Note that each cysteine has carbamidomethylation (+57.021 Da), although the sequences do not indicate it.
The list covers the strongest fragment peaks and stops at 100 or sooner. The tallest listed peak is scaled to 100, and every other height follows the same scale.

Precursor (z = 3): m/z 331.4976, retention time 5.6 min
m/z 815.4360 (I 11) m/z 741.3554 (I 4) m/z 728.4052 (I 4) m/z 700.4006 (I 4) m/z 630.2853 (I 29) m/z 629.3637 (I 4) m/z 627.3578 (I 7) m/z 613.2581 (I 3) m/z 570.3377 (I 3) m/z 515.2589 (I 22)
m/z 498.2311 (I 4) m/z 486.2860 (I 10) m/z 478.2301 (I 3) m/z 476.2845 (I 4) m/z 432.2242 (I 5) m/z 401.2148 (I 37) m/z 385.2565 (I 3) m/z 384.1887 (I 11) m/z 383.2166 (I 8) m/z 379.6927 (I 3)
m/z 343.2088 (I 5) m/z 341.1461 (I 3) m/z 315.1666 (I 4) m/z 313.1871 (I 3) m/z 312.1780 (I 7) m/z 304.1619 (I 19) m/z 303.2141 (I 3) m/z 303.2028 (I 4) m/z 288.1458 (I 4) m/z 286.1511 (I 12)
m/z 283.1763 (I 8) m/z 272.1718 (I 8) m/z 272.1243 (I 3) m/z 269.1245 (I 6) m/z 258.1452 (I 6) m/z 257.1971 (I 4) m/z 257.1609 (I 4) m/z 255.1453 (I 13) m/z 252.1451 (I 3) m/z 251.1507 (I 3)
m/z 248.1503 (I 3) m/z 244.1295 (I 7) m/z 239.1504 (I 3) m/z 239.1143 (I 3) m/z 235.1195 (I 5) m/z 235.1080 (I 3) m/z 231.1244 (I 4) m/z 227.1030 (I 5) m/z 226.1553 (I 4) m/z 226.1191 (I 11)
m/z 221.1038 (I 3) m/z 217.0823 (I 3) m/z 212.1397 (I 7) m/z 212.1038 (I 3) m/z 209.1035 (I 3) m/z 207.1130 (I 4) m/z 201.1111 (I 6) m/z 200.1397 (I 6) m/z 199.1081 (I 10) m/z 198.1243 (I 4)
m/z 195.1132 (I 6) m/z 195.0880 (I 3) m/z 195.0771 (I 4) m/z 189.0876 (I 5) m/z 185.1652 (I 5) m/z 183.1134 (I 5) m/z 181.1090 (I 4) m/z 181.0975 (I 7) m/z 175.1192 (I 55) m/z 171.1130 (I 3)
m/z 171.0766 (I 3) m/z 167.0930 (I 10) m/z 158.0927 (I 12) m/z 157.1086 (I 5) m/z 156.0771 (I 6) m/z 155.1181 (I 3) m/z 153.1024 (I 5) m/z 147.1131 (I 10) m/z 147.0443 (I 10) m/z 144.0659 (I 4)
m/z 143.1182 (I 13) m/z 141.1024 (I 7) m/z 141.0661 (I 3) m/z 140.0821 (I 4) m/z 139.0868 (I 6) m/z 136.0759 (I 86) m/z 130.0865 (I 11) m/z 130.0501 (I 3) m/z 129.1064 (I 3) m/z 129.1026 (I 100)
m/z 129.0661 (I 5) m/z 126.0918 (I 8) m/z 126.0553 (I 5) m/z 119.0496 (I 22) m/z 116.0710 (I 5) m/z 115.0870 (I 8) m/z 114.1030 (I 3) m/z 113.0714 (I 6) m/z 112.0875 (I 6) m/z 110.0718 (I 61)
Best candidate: YAKDNPER
Posterior probability: 90%
PTMs: none | Calculated monoisotopic mass: 991.4723 Da | Precursor error: -1.3 ppm | Share of listed intensity explained: 36% | Bond coverage: 6 of 7 | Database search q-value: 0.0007 | Measured neutral mass: 991.471 Da
Peak annotations: 112.0875 R-NH3 immonium | 136.0759 Y immonium | 157.1086 y(1)-H2O | 158.0927 y(1)-NH3 | 175.1192 y(1) | 201.1111 y(3)(2+) | 207.1130 a(2) | 235.1080 b(2) | 286.1511 y(2)-H2O | 304.1619 y(2) | 315.1666 internal AKD | 341.1461 internal NPE | 379.6927 y(6)(2+) | 384.1887 y(3)-NH3 | 401.2148 y(3) | 478.2301 b(4) | 498.2311 y(4)-NH3 | 515.2589 y(4) | 613.2581 y(5)-NH3 | 630.2853 y(5) | 741.3554 y(6)-NH3

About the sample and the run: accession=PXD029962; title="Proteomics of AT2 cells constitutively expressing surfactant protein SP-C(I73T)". Organism(s): Mus musculus. Sample conditions: strain: C57BL/6J; material: isolated lung alveolar type 2 cells; genotype: wild type (WT/CreERT). Proteolysis was carried out with trypsin. Fragment spectra were generated by HCD and measured on Q Exactive HF.